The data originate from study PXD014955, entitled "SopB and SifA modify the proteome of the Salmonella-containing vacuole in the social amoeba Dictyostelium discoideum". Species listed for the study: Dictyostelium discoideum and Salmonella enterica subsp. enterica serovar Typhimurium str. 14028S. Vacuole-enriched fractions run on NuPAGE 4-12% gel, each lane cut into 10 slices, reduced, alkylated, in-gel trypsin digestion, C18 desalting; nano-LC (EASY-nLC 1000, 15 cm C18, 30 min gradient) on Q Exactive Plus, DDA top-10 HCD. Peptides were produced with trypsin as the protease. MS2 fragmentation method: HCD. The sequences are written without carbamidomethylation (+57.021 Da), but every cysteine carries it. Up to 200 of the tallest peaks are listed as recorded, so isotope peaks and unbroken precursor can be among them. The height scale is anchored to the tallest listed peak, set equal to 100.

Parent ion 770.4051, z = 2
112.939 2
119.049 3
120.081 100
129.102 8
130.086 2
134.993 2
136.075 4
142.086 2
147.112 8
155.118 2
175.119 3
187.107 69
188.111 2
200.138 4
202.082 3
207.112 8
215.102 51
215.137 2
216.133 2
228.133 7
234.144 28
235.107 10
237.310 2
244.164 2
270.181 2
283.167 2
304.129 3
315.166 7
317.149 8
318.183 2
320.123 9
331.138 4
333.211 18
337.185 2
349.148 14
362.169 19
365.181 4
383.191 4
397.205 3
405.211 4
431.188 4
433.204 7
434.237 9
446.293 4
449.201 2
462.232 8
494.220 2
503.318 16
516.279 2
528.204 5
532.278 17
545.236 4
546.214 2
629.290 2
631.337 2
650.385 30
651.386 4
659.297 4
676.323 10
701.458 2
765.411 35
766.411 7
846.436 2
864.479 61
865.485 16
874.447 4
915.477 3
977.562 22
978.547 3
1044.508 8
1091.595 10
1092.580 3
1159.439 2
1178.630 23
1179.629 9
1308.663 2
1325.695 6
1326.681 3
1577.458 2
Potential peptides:
- DVFSNIVDFGLVSK - very strong, 99%
Mods: none
Chemical formula: C71H110N16O22
Calculated mass: 1538.7981 Da
Backbone bonds with an ion: 12 of 13
From protein: Uncharacterized protein (DDB_G0283127, Q54RI2)
Neutral mass: 1538.796 Da
Peptide ends: one end was not made by the enzyme
Explained peaks: 147.112 y1, 234.144 y2, 333.211 y3, 446.293 y4, 503.318 y5, 650.385 y6, 765.411 y7, 864.479 y8, 977.562 y9, 1091.595 y10, 1178.630 y11, 1325.695 y12, 215.102 b2, 362.169 b3, 449.201 b4, 676.323 b6, 129.102 y1-H2O, 130.086 y1-NH3, 216.133 y2-H2O, 431.188 b4-H2O, 545.236 b5-H2O, 546.214 b5-NH3, 659.297 b6-NH3, 187.107 a2, 200.138 int. NI-CO, 202.082 int. SN, 207.112 int. FS-CO, 228.133 int. NI, 235.107 int. FS, 270.181 int. GLV, 315.166 int. SNI, 320.123 int. DFG, 331.138 int. FSN-H2O, 349.148 int. FSN, 433.204 int. DFGL, 462.232 int. FSNI, 120.081 imm. F, 188.111 a2 13C, 651.386 y6 13C, 766.411 y7 13C, 865.485 y8 13C, 1179.629 y11 13C